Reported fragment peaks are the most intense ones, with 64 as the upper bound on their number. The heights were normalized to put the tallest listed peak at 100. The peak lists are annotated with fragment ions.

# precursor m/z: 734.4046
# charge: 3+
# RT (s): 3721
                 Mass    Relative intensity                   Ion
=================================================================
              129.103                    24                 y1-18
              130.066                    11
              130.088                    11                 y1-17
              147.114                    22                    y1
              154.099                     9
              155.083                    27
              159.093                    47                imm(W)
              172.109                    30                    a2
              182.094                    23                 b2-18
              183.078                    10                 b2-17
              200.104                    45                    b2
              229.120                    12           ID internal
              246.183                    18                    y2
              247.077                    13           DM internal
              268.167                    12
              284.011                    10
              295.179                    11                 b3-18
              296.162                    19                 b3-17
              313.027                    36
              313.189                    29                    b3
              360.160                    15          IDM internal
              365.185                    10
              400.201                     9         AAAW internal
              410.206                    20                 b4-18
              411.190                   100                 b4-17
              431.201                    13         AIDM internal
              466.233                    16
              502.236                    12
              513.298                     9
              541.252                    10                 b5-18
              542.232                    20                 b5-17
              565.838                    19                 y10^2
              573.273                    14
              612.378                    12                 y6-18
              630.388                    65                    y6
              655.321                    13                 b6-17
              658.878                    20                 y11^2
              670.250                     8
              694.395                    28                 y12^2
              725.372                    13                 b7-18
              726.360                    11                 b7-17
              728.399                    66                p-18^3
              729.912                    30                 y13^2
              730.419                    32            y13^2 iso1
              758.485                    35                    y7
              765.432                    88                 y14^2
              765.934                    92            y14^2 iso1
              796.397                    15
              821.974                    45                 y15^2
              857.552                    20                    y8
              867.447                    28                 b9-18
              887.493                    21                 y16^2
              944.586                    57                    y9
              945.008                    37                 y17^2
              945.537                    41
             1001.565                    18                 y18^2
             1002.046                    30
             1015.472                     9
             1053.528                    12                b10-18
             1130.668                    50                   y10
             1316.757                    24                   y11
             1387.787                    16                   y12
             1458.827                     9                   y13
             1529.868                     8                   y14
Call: QAIDMIAAAWWSVKPSTVVK (confident, 99%)
Calculated monoisotopic mass: 2200.1714 Da | Source protein: Tigger transposable element-derived protein 6 (TIGD6, Q17RP2) | Species: Homo sapiens | Neutral mass: 2200.192 Da | Order taken from the database: Q1-A2, P15-V18

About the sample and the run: Sampled organism(s): Homo sapiens. Protease for the digest: trypsin. Spectra were acquired by HCD fragmentation.